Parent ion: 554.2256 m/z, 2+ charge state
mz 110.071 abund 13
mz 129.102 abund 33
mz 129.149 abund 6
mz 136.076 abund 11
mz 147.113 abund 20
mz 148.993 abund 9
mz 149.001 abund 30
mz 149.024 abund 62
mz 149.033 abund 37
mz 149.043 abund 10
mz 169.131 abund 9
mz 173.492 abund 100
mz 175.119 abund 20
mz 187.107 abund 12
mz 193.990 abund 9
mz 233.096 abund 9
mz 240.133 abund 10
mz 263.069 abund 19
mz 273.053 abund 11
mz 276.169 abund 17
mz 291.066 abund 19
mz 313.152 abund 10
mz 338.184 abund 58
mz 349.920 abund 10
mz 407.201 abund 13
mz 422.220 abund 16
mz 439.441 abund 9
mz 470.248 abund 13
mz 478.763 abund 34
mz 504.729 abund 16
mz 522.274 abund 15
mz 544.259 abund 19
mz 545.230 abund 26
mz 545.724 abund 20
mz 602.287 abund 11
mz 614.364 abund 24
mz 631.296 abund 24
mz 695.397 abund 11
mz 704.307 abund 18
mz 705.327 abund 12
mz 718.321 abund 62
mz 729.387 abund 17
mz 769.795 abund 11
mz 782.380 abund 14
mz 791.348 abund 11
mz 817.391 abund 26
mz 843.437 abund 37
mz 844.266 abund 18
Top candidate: EC(+58.01)VSSHC(+58.01)VK
Match confidence: almost certain, 99%
Elemental formula: C43H70N12O18S2
Intensity explained: 30%
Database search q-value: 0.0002
Protein match: SH3 domain-containing protein 19 (SH3D19, Q5HYK7)
Stretches of unproven order: E1-C2, C7-V8
Peak labels:
  110.071 immonium H
  129.102 y1-H2O
  147.113 y1
  263.069 a2
  273.053 b2-H2O
  291.066 b2
  407.201 y3
  544.259 y4
  545.230 p-H2O 2+
  631.296 y5
  718.321 y6
  817.391 y7
  844.266 b7-H2O

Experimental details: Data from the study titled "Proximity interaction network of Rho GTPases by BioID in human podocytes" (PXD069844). This one is from Homo sapiens. Sample details: material: immortalized podocytes, streptavidin pulldown; treatment: BioID bait Rac1; genotype: nucleotide-free mutant. Proteins were digested with trypsin. The mass spectrometer used for acquisition was Orbitrap Fusion.